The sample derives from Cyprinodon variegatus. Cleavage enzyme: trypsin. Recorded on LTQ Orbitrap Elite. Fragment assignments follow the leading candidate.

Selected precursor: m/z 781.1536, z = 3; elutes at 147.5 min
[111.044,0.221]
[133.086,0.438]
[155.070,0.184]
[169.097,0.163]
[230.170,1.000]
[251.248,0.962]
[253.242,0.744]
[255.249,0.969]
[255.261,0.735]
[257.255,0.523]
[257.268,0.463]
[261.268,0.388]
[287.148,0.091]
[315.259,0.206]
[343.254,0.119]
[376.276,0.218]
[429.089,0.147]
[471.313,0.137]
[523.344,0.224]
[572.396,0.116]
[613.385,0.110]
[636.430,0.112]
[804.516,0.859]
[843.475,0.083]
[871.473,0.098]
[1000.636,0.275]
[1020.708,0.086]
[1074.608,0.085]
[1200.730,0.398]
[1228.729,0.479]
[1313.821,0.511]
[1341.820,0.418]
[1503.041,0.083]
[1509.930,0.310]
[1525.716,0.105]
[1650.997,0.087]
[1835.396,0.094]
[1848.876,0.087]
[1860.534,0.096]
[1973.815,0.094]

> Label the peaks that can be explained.
y1 376.276
y2 523.344
y3 636.430
y5 804.516
y7 1000.636
b1 343.254
b2 471.313
b4 613.385
b6 871.473
b7 1228.729
b8 1341.820
a1 315.259
a6 843.475
a7 1200.730
a8 1313.821
intact tag 230.170

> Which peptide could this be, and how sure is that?
(+229.16)-LQAAEEK(+229.16)LPVPAIFK(+229.16) 99%